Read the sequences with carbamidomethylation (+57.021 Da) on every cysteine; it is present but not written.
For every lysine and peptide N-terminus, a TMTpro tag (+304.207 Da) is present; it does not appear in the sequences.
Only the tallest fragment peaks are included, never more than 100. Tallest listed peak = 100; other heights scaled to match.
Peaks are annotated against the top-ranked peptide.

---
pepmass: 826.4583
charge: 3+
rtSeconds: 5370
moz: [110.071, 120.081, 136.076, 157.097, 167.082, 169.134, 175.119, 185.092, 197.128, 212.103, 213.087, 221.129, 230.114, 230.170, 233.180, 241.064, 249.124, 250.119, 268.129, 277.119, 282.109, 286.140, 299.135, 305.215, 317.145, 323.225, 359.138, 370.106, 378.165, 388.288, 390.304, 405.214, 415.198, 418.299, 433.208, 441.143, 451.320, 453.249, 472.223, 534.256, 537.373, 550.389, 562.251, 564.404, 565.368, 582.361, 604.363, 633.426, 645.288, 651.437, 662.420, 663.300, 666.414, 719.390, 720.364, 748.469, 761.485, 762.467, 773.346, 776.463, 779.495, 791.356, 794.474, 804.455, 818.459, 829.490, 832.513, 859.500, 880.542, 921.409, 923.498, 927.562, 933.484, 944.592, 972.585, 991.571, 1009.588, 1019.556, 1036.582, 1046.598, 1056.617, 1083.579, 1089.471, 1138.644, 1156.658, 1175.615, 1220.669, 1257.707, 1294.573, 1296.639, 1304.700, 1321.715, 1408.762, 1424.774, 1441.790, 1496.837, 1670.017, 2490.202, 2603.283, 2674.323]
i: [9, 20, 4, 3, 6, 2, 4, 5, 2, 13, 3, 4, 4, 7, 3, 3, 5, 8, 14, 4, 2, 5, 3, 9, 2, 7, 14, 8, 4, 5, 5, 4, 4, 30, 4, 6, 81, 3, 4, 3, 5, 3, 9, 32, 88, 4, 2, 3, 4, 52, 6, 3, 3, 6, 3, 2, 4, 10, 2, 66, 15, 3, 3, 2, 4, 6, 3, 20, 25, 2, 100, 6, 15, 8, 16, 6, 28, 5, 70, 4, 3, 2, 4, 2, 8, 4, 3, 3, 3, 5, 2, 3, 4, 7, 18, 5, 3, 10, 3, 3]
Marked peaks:
* 923.498 = b5
* 565.368 = b2
* 451.320 = y1
* 1036.582 = b6
* 776.463 = b4
* 651.437 = y3
* 564.404 = y2
* 418.299 = b1
* 1009.588 = y6
* 880.542 = y5
* 859.500 = b5-CH4SO
* 120.081 = imm. F
* 1441.790 = y10
* 972.585 = b6-CH4SO
* 779.495 = y4
* 268.129 = internal PST-H2O
* 359.138 = internal PNM[Oxidation]
* 212.103 = internal PN
* 762.467 = y4-NH3
* 305.215 = intact tag
* 562.251 = internal PSTFE
* 1156.658 = y7
* 991.571 = y6-H2O
* 662.420 = b3
* 167.082 = internal PS-H2O
* 537.373 = a2
* 390.304 = a1
* 249.124 = internal TF
* 185.092 = internal PS
* 1019.556 = b6-NH3
* 286.140 = internal PST
* 230.114 = internal TQ
* 277.119 = internal FE
* 472.223 = internal PNM[Oxidation]L
* 761.485 = y4-H2O
* 378.165 = internal TFE
* 221.129 = internal TF-CO
* 433.208 = internal PSTF
* 1220.669 = b8
* 157.097 = internal PS-CO
* 299.135 = internal TQS-H2O
* 663.300 = internal PSTFET
* 1257.707 = y8
* 633.426 = y3-H2O
* 1321.715 = b9
* 748.469 = a4
* 1138.644 = y7-H2O
* 317.145 = internal TQS
* 1304.700 = b9-NH3
Peptide: LFPNM[Oxidation]LPSTFETQSIK (confident)
PTMs: oxidation on M5
Elemental formula: C101[13C]14H183N21[15N]4O32S
Monoisotopic mass: 2476.3533 Da
Precursor error: -0.1 ppm
Cleavages seen: 14 of 15
Protein match: Mitochondrial proton/calcium exchanger protein (Letm1, Q5XIN6)
Organism: Rattus norvegicus
Precursor neutral mass: 2476.353 Da
Order not shown by the fragments: P7-S8

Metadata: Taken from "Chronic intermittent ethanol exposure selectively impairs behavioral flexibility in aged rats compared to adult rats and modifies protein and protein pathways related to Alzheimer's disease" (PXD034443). Sample from Rattus norvegicus. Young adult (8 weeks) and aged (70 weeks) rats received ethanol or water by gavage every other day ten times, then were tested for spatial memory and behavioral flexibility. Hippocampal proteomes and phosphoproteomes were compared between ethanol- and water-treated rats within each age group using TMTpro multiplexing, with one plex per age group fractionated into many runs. Proteolysis was carried out with trypsin. The instrument used was Q Exactive HF.